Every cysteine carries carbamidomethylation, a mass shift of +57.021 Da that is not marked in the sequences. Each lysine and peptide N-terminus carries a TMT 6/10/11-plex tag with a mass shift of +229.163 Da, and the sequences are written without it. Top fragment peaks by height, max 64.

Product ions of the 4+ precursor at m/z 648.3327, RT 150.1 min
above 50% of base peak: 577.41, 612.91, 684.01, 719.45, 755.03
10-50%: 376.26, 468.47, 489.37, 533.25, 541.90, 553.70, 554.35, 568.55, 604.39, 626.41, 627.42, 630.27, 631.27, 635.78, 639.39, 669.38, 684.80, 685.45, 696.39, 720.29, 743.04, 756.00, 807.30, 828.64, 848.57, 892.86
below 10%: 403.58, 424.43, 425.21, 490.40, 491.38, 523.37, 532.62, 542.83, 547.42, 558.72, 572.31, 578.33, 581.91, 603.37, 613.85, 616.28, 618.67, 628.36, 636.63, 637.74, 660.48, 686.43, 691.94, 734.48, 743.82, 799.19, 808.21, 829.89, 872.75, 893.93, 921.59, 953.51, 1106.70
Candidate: AAAEIYEEFLAAFEGSDGNK
Reliability: almost certain
Modifications: only the fixed ones
Formula: C111[13C]8H178N24[15N]2O38
Calculated monoisotopic mass: 2589.3004 Da
Precursor error: +0.5 ppm
Share of listed intensity explained: 63%
Backbone bonds with an ion: 14 of 19
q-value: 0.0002
Measured neutral mass: 2589.302 Da
Residues whose order the peaks leave open: A1-E4, S16-D17, G18-N19
Labelled peaks: y1 (376.26), y3 (547.42), y7(2+) (468.47), y8(2+) (541.90), y9(2+) (577.41), y10(2+) (612.91), y11(2+) (669.38), y12(2+) (743.04), y13(2+) (807.30), y15(2+) (953.51), b4 (572.31), b5 (685.45), b6 (848.57), b8 (1106.70), b9(2+) (627.42), b10(2+) (684.01), b11(2+) (719.45), b12(2+) (755.03), b13(2+) (828.64), b14(2+) (892.86), b15(2+) (921.59), y11-H2O(2+) (660.48), b4-H2O (554.35), b5 isotope (686.43)

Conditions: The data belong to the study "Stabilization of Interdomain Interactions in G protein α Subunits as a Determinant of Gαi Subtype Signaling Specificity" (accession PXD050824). The sample was prepared from Homo sapiens. enzyme=trypsin. Setup: Orbitrap Fusion, CID. MS2 resolution: low (0.5 m/z tolerance).